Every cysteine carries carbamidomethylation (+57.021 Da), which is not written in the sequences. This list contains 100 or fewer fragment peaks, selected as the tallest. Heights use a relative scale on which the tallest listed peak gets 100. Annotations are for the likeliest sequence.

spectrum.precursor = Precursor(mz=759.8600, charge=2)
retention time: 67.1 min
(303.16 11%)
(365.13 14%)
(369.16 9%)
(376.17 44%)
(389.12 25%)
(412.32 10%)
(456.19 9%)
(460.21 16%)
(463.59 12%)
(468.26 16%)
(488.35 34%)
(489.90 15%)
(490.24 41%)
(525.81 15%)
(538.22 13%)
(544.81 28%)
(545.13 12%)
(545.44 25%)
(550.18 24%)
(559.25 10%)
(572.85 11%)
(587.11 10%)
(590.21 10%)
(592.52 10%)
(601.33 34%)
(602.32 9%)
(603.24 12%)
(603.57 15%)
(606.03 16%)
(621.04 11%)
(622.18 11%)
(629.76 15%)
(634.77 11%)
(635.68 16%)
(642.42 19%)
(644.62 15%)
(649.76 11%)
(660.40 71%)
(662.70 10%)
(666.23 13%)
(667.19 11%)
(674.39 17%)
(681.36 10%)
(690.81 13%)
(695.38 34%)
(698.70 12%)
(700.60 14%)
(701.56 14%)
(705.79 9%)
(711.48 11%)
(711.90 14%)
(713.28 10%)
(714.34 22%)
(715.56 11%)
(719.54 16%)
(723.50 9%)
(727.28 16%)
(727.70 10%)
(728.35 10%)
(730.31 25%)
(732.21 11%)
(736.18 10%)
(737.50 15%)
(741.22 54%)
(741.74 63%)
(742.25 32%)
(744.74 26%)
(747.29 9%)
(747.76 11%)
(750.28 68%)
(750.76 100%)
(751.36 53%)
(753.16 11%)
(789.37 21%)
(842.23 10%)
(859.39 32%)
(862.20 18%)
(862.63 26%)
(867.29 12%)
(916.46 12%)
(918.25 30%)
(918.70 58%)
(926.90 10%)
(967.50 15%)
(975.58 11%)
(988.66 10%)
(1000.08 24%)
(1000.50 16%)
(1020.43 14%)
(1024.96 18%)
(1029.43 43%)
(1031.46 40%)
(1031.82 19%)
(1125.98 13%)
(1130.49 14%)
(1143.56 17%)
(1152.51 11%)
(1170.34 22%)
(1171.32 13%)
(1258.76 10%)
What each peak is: y4+ = 376.17; b3+ = 389.12; a4+ = 460.21; b4+ = 488.35; y5+ = 490.24; b5+ = 601.33; b5+ isotope = 602.32; y6+ = 603.24; y7+ = 660.40; b6-NH3+ = 713.28; b6+ = 730.31; p-H2O++ = 750.76; y8+ = 789.37; b7+ = 859.39; b8+ = 916.46; y9+ = 918.25; b9+ = 1029.43; y10+ = 1031.46; y11+ = 1130.49; b10+ = 1143.56; y12+ = 1258.76
Likeliest peptide: MEQVLEEGLNGSGR
Conf.: very high, 99%
Modified residues: none | Error: -5.9 ppm | Share of listed intensity explained: 32% | Protein match: Uncharacterized protein (AB1Y20_003660, A0AB34J767) | Neutral mass: 1517.705 Da

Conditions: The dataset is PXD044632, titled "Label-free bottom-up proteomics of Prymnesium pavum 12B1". Taxonomy: Prymnesium parvum. Sample details: strain: 12B1; material: lyophilized cell pellet; extract: tryptic peptides (urea/SDS lysate). Protein digestion was performed with trypsin. Mass spectrometer Orbitrap Fusion, fragmentation CID. Low-resolution MS/MS; allow 0.5 m/z on fragment masses.